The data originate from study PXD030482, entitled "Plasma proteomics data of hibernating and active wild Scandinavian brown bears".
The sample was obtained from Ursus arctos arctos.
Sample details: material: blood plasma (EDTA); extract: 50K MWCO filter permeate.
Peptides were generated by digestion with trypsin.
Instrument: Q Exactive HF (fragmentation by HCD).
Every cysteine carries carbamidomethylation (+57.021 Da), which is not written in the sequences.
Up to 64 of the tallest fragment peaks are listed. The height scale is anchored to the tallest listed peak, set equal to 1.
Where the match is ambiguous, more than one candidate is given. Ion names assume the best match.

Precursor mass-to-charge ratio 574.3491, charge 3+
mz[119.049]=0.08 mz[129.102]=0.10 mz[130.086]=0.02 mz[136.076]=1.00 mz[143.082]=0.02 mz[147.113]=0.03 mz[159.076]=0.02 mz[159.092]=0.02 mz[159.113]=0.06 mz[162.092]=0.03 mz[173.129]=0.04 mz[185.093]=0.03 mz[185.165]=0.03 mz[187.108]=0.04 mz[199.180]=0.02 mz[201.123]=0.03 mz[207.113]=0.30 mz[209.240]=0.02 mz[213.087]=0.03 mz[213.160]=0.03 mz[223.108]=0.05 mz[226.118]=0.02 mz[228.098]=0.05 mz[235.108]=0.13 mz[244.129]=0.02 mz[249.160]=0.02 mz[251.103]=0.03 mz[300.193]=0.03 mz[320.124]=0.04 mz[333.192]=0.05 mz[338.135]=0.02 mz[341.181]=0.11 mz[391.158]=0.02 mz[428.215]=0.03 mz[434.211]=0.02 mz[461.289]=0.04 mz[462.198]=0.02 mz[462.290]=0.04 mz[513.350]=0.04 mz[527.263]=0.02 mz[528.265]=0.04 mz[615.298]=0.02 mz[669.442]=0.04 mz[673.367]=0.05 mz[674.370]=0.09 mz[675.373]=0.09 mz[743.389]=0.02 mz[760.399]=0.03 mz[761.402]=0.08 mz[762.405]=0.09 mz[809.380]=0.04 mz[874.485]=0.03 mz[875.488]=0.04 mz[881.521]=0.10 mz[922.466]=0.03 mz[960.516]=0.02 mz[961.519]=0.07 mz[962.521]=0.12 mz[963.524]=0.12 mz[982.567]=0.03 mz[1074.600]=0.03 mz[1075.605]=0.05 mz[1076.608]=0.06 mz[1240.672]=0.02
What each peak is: 513.350 (y4), 669.442 (y6 +GV), 881.521 (y8 +PD), 982.567 (y9 +T), 187.108 (b2 +SV), 300.193 (b3 +I), 159.113 (a2)
Likeliest peptide: SVIVVLQTPDGVPIKR (confidence 90%)
Monoisotopic mass: 1720.0247 Da; Explained intensity: 8%; Backbone bonds with an ion: 6 of 15; Precursor neutral mass: 1720.025 Da